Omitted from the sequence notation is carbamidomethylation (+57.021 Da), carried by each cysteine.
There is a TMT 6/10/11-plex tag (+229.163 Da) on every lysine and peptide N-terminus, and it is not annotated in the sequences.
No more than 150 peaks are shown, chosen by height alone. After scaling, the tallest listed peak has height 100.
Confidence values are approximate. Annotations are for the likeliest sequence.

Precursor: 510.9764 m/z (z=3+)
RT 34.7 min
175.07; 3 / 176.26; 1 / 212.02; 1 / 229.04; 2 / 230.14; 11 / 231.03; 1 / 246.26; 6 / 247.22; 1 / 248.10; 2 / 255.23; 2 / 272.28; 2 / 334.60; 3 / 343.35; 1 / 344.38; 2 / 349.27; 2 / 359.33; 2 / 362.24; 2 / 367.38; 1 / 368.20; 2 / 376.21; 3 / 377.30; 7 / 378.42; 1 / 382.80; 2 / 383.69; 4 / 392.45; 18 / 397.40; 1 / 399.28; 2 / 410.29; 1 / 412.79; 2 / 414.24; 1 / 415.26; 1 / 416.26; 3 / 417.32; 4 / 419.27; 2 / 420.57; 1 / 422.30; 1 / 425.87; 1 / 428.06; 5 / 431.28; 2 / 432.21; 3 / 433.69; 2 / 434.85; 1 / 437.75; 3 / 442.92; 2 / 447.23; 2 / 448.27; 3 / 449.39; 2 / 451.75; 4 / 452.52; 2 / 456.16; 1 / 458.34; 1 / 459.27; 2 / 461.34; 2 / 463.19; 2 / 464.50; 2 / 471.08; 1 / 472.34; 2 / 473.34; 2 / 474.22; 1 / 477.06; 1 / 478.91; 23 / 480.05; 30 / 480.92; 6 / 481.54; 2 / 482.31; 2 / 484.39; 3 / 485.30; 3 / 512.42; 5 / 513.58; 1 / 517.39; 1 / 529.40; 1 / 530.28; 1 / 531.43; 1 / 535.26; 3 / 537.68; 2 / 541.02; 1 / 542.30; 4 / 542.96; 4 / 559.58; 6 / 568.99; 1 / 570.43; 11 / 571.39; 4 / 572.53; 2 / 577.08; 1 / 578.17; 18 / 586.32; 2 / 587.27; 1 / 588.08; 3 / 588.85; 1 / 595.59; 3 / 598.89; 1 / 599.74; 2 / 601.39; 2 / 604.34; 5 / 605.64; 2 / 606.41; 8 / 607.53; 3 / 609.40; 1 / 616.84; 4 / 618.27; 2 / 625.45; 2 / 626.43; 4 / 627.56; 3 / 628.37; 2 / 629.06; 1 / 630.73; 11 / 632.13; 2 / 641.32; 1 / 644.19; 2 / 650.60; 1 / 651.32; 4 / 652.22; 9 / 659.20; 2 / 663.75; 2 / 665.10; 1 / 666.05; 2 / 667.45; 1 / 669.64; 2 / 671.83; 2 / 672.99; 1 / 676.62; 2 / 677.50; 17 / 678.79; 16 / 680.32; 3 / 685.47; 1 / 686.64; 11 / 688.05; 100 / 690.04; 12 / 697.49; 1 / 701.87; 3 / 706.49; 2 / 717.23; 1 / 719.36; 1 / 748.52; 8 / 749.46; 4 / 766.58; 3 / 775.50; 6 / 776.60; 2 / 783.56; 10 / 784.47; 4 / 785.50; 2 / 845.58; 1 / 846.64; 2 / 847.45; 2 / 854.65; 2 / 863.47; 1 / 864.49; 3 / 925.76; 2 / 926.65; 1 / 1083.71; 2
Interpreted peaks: 272.28 [y2]; 686.64 [y4]; 783.56 [y5]; 392.45 [y5 2+]; 578.17 [y10 2+]; 377.30 [b1]; 448.27 [b2]; 606.41 [b4]; 677.50 [b5]; 748.52 [b6]; 630.73 [b9 2+]; 678.79 [b10 2+]; 255.23 [y2-NH3]; 349.27 [a1]; 378.42 [b1 isotope]; 607.53 [b4 isotope]; 749.46 [b6 isotope]; 784.47 [y5 isotope]
Leading candidate: FASAAAPGKPR
Match probability: 0.99
Mods: only the fixed ones
Elemental formula: C64[13C]8H117N17[15N]2O17
Calculated monoisotopic mass: 1529.9084 Da
Mass error: -0.7 ppm
Share of listed intensity explained: 24%
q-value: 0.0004
Measured neutral mass: 1529.907 Da

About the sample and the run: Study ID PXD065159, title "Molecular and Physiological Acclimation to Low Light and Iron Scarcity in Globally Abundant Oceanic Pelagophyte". The sample under study is from Pelagomonas calceolata. Experimental condition: strain: CCMP1756; material: cells; medium: Aquil synthetic seawater; mixed conditions: iron replete, deplete and resupply at high and low light, day and night, plus pooled reference; fraction: 9. Proteins were digested with trypsin. Instrument = LTQ Orbitrap Velos; fragmentation = CID. The fragment scans are low resolution (about ±0.5 m/z).